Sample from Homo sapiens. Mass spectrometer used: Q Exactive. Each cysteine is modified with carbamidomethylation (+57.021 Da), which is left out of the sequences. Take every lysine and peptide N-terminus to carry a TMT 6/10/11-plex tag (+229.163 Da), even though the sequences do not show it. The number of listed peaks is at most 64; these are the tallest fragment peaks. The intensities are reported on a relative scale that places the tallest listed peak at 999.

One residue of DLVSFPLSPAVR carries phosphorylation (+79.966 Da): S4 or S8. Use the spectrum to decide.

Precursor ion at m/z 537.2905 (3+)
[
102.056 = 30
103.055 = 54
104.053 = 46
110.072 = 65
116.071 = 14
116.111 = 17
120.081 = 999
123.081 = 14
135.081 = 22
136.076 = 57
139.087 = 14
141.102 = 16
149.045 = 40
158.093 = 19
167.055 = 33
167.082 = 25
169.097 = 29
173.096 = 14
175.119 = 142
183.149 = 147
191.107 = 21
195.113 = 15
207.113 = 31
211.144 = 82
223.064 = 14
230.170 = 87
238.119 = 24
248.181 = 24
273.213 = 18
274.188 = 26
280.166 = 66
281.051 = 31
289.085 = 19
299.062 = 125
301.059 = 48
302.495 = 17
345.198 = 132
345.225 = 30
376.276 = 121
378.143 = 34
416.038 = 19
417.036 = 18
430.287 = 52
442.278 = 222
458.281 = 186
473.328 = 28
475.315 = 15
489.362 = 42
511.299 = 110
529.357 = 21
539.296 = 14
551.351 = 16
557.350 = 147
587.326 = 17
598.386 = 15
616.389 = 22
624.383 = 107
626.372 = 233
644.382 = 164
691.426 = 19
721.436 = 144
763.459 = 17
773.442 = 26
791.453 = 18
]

S8 is the modified position, so the peptide reads DLVSFPLS[Phospho]PAVR. It is S8, and not S4, that fits b4+ at 644.382 and b5+ at 791.453.

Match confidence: 0.99
Peak annotations: 175.119 y1+, 274.188 y2+, 345.225 y3+, 442.278 y4+, 345.198 b1+, 458.281 b2+, 557.350 b3+, 644.382 b4+, 791.453 b5+, 158.093 y1-NH3+, 511.299 y5-H3PO4+, 624.383 y6-H3PO4+, 721.436 y7-H3PO4+, 626.372 b4-H2O+, 773.442 b5-H2O+, 430.287 a2+, 529.357 a3+, 616.389 a4+, 763.459 a5+, 141.102 internal PA-CO, 169.097 internal PA, 183.149 internal PL-CO, 211.144 internal PL, 378.143 internal PLS[Phospho], 120.081 immonium F, 230.170 intact tag